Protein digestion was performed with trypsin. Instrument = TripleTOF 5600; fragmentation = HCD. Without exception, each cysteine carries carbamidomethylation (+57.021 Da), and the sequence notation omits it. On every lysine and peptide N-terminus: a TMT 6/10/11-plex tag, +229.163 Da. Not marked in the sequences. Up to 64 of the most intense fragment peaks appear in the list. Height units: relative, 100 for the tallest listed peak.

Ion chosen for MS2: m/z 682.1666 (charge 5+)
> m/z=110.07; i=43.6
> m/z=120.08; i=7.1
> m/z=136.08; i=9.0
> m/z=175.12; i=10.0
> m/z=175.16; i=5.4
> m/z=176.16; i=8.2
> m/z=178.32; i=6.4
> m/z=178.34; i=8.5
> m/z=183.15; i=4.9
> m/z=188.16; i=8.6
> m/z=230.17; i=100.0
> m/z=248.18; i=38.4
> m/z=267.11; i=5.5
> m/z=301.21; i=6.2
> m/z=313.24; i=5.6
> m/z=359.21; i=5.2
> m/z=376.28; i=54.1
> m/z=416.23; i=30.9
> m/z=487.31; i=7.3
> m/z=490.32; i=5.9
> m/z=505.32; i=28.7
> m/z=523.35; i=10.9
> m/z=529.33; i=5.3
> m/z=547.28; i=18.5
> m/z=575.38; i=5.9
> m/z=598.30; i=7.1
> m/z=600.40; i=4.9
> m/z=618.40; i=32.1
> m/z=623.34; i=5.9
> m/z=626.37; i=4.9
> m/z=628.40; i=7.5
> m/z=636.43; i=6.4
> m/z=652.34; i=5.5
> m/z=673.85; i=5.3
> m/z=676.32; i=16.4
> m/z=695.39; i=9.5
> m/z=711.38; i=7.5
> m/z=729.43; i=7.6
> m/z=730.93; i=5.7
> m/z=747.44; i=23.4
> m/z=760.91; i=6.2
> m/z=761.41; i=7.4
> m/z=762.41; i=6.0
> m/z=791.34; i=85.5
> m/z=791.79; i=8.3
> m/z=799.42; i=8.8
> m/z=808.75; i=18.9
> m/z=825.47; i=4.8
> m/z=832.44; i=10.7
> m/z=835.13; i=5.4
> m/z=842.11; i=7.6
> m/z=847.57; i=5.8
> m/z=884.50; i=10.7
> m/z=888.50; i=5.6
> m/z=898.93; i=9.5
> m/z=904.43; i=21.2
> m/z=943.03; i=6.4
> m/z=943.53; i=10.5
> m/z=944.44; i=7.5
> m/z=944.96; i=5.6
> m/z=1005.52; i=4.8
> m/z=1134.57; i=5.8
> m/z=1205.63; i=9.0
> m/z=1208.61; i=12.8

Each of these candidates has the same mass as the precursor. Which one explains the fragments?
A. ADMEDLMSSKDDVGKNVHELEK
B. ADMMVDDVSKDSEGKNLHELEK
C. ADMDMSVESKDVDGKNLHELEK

The answer is A. Matches (b and y ions) = 14 for A, 9 for B and 9 for C.

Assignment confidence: 0.99
Labelled peaks: immonium H = 110.07, whole tag = 230.17, int HE = 267.11, b(1) = 301.21, y(1) = 376.28, b(2) = 416.23, y(2)-H2O = 487.31, y(2) = 505.32, int GKN = 529.33, b(3) = 547.28, y(3) = 618.40, int VGKN = 628.40, b(4) = 676.32, y(4)-H2O = 729.43, y(4) = 747.44, b(5) = 791.34, b(16)+++ = 808.75, y(16)+++ = 835.13, y(5) = 884.50, b(12)++ = 898.93, b(6) = 904.43